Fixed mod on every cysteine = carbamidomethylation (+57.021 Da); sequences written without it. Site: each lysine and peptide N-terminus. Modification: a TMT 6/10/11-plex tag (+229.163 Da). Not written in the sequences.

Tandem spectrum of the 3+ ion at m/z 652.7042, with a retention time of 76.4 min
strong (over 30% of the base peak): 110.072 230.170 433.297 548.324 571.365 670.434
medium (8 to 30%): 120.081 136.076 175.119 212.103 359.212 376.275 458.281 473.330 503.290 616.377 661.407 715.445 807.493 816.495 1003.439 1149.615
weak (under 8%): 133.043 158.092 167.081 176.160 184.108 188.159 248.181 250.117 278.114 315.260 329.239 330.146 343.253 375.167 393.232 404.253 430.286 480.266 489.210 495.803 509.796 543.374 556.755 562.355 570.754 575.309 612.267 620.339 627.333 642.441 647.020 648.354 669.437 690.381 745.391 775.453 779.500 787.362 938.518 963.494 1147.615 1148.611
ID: EVLVHPNYNIN[+0.9840]GK
Posterior probability: 0.99
PTMs: deamidation on N11 | Formula: C83[13C]8H144N20[15N]2O25 | Precursor mass error: +1.3 ppm | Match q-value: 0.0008 | Protein: Complement factor B (CFB, A0A8C0RS56) | Position in protein: 581-593 | Observed mass: 1955.091 Da | Residues whose order the peaks leave open: P6-N7
Interpreted peaks: Imm-H = 110.072 | whole tag = 230.170 | b4+ = 670.434 | b3+ = 571.365 | y2+ = 433.297 | y3+ = 548.324 | PN internal = 212.103 | b2+ = 458.281 | b5+ = 807.493 | b1+ = 359.212 | y1+ = 376.275 | y8+ = 1149.615 | y4+ = 661.407 | Imm-Y = 136.076 | PN-CO internal = 184.108 | y5+ = 775.453 | b7++ = 509.796 | PNYN internal = 489.210 | b9++ = 648.354 | a5+ = 779.500 | a2+ = 430.286 | PNY internal = 375.167 | y6+ = 938.518 | NY internal = 278.114 | b5++ = 404.253 | a4+ = 642.441 | a3+ = 543.374 | y8++ = 575.309 | NY-CO internal = 250.117

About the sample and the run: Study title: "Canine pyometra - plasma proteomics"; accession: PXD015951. The sample is from Canis lupus familiaris. Experimental condition: material: blood plasma. Cleavage enzyme: trypsin. The mass spectrometer used for acquisition was Q Exactive Plus.